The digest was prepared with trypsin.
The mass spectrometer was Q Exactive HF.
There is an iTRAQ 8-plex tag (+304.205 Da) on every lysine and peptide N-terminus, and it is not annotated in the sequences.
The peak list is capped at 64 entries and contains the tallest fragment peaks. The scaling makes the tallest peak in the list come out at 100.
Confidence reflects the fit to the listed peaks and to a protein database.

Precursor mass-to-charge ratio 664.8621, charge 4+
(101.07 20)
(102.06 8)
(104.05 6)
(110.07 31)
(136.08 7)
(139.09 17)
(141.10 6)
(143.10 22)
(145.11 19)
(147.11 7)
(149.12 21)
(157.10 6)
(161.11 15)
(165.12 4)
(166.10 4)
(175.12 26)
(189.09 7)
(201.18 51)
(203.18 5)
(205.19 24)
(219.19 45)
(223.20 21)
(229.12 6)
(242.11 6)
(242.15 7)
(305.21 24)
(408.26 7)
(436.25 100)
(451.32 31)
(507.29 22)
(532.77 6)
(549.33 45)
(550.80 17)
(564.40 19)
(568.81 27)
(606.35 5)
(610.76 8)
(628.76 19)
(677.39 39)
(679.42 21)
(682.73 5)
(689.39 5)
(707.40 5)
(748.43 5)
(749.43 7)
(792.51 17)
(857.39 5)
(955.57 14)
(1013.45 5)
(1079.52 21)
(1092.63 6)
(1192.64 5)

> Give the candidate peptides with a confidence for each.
{"MLQASEDLLMQHYIDLK": "99%"}

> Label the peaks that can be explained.
101.07: imm. Q, 102.06: imm. E, 104.05: imm. M, 110.07: imm. H, 136.08: imm. Y, 229.12: internal DL, 242.15: internal LQ, 305.21: whole tag, 408.26: a1, 436.25: b1, 451.32: y1, 549.33: b2, 564.40: y2, 677.39: b3, 679.42: y3, 748.43: b4, 792.51: y4, 955.57: y5, 1079.52: b7, 1092.63: y6

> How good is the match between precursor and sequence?
Calculation gives m/z 664.8629, hence an error of -1.2 ppm.

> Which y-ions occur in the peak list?
y1, y2, y3, y4, y5 and y6.

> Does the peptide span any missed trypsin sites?
There are none.